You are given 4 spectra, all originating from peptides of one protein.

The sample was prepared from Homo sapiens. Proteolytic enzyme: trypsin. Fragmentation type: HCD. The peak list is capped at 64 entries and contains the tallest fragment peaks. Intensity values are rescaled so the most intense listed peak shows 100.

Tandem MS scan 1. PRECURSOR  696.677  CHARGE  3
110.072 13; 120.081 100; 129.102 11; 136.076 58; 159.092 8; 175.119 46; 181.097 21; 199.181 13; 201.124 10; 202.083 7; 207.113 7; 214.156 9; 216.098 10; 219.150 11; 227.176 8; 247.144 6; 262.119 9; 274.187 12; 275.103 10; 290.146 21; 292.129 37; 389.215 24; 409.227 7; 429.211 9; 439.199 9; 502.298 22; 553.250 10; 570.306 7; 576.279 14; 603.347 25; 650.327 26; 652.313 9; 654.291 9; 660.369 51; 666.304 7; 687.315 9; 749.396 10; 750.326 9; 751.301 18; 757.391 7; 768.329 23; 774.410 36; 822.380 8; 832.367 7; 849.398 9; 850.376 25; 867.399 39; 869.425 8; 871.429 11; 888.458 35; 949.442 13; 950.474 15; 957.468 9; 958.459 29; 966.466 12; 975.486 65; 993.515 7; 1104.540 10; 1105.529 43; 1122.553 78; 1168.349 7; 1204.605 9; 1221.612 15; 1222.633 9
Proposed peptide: YQFNTNVVFSNNGTLVDR
Match probability: 0.99
Fragment assignments: 120.081 (imm(F)); 1122.553 (y_10); 975.486 (y_9); 136.076 (imm(Y)); 660.369 (y_6); 175.119 (y_1); 1105.529 (y_10-NH3); 867.399 (b_7); 292.129 (b_2); 774.410 (y_7); 888.458 (y_8); 958.459 (y_9-NH3); 850.376 (b_7-NH3); 603.347 (y_5); 389.215 (y_3); 768.329 (b_6); 502.298 (y_4); 290.146 (y_2); 751.301 (b_6-NH3); 1221.612 (y_11); 949.442 (b_8-NH3); 966.466 (b_8); 871.429 (y_8-NH3); 219.150 (int(VF-CO)); 216.098 (int(NT)); 1104.540 (y_10-H2O); 275.103 (b_2-NH3); 439.199 (b_3); 654.291 (b_5); 957.468 (y_9-H2O); 429.211 (int(NTNV)); 750.326 (b_6-H2O); 262.119 (int(FN)); 1204.605 (y_11-NH3); 757.391 (y_7-NH3); 202.083 (int(SN)); 247.144 (int(VF))

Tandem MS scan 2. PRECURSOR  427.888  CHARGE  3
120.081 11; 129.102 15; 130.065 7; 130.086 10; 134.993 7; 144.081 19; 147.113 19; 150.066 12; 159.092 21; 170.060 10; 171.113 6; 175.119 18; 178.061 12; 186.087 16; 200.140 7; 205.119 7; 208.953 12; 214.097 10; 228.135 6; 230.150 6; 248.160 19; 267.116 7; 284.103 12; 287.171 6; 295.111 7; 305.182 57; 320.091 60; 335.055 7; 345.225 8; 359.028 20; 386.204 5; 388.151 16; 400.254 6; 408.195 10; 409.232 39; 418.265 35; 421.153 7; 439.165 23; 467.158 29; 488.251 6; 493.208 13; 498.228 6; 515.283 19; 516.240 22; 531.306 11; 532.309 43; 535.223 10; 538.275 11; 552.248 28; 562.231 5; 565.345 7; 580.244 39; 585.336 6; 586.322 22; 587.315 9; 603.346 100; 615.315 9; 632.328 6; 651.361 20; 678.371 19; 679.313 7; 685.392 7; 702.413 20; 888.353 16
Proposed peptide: GDM[+15.9949]FLVANLGTK
Match probability: 0.99
Fragment assignments: 603.346 (y_6); 320.091 (b_3); 305.182 (y_3); 532.309 (y_5); 580.244 (b_5); 418.265 (y_4); 467.158 (b_4); 552.248 (a_5); 439.165 (a_4); 586.322 (y_6-NH3); 702.413 (y_7); 248.160 (y_2); 147.113 (y_1); 515.283 (y_5-NH3); 186.087 (int(AN)); 129.102 (y_1-H2O); 120.081 (imm(F)); 408.195 (int(M[+15.9949]FL)); 130.086 (y_1-NH3); 615.315 (b_6-CH4SO); 679.313 (b_6); 267.116 (int(M[+15.9949]F-CO)); 295.111 (int(M[+15.9949]F)); 685.392 (y_7-NH3); 200.140 (int(NL-CO)); 585.336 (y_6-H2O); 228.135 (int(NL)); 230.150 (y_2-H2O); 287.171 (y_3-H2O); 171.113 (int(VA)); 400.254 (y_4-H2O); 386.204 (int(NLGT)); 562.231 (b_5-H2O)

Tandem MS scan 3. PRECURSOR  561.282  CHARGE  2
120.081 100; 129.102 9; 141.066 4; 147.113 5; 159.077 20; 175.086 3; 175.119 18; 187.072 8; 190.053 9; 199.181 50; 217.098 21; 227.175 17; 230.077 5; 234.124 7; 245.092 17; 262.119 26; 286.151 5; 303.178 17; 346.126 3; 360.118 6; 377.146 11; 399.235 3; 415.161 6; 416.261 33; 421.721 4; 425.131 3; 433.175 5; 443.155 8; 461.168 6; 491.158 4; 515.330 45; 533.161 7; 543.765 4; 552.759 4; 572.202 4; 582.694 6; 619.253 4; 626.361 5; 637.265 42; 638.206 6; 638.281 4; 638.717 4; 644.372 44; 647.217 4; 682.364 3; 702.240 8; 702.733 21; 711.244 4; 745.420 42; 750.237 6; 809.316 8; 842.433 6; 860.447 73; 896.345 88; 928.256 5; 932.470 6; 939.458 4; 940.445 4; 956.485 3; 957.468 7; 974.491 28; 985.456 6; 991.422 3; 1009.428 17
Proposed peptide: FNDTEVLQR
Match probability: 0.99
Fragment assignments: 120.081 (imm(F)); 860.447 (y_7); 515.330 (y_4); 644.372 (y_5); 745.420 (y_6); 416.261 (y_3); 974.491 (y_8); 262.119 (b_2); 175.119 (y_1); 245.092 (b_2-NH3); 303.178 (y_2); 377.146 (b_3); 957.468 (y_8-NH3); 234.124 (a_2); 360.118 (b_3-NH3); 461.168 (b_4-NH3); 842.433 (y_7-H2O); 286.151 (y_2-NH3); 230.077 (int(ND)); 626.361 (y_5-H2O); 421.721 (y_7-H2O++); 399.235 (y_3-NH3); 346.126 (int(DTE)); 956.485 (y_8-H2O)

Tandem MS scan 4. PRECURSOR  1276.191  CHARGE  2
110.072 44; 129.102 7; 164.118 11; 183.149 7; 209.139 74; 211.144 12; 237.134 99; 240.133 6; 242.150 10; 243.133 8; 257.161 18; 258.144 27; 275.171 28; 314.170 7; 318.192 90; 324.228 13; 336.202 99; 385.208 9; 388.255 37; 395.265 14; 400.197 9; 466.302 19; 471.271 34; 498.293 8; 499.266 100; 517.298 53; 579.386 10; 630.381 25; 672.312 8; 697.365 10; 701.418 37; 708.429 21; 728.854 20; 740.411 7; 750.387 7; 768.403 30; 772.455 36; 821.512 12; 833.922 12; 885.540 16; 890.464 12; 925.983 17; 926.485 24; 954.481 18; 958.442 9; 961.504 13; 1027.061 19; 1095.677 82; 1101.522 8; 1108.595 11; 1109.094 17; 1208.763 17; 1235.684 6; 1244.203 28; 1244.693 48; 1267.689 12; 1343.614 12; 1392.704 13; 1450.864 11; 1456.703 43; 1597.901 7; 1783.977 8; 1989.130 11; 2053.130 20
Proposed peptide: HVVYPTAWM[+15.9949]NQLPLLAAIEIQK
Match probability: 0.99
Fragment assignments: 499.266 (b_4); 336.202 (b_3); 237.134 (b_2); 318.192 (b_3-H2O); 1095.677 (y_10); 209.139 (a_2); 517.298 (y_4); 110.072 (imm(H)); 1456.703 (b_12); 701.418 (y_6); 388.255 (y_3); 772.455 (y_7); 471.271 (a_4); 768.403 (b_7); 275.171 (y_2); 258.144 (y_2-NH3); 630.381 (y_5); 926.485 (a_8); 2053.130 (y_18); 728.854 (b_12++); 1027.061 (y_18++); 466.302 (int(PLLAA)); 954.481 (b_8); 257.161 (y_2-H2O); 925.983 (b_16++); 1208.763 (y_11); 1109.094 (y_19++ iso1); 885.540 (y_8); 395.265 (int(PLLA)); 324.228 (int(LPL)); 1392.704 (b_12-CH4SO); 961.504 (b_17++); 833.922 (b_14++); 211.144 (int(LP)); 890.464 (b_15++); 1343.614 (b_11); 1108.595 (y_19++); 1450.864 (y_13); 242.150 (int(QL)); 697.365 (b_6); 579.386 (int(PLLAAI)); 385.208 (int(AAIE)); 243.133 (int(IE)); 1783.977 (y_15); 672.312 (b_11++); 1101.522 (b_9); 183.149 (int(LP-CO)); 740.411 (a_7); 314.170 (int(AIE)); 750.387 (b_7-H2O); 1597.901 (y_14); 129.102 (y_1-H2O)

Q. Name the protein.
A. Biotinidase (BTD, P43251).

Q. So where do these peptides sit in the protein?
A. FNDTEVLQR (149-157), GDMFLVANLGTK (165-176), YQFNTNVVFSNNGTLVDR (192-209), HVVYPTAWMNQLPLLAAIEIQK (265-286).

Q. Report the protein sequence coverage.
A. That is 61 of 543 residues, so 11%.